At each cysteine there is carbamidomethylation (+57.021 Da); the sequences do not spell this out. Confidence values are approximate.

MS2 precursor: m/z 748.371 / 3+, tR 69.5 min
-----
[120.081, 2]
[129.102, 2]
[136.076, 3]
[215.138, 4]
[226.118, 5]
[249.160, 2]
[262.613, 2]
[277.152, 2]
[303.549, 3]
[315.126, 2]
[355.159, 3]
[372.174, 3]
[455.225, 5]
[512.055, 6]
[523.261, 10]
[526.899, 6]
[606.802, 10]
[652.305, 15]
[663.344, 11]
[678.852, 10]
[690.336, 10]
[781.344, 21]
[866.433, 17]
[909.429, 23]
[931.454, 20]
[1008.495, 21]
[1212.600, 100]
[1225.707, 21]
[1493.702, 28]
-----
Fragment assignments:
523.261,y5
652.305,y6 +E
781.344,y7 +E
909.429,y8 +K
455.225,y8^2+
1008.495,y9 +V
1212.600,y11 +GF
606.802,y11^2+
663.344,y12^2+ +I
226.118,internal PQ
249.160,internal IY-28
277.152,internal IY
355.159,internal PQE
372.174,internal EEI
120.081,immonium F
136.076,immonium Y
Peptide: ASPQEEIYIGFVKEEGFGSR
Probability: 0.90
Formula: C101H151N25O33; Protein match: Uncharacterized protein (CHLRE_03g164000v5, A8IFN3); Protein's organism: Chlamydomonas reinhardtii; Observed mass: 2242.091 Da; Cleavage: one end was not made by the enzyme

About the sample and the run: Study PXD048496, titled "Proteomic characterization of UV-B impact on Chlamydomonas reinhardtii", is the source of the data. This one is from Chlamydomonas reinhardtii. Experimental condition: material: cells, membrane-enriched pellet; treatment: control (UV-B blocked); time: 16 h; medium: High Salt Medium. Enzyme used for proteolysis: trypsin. Measurements were performed with Q Exactive HF as the instrument.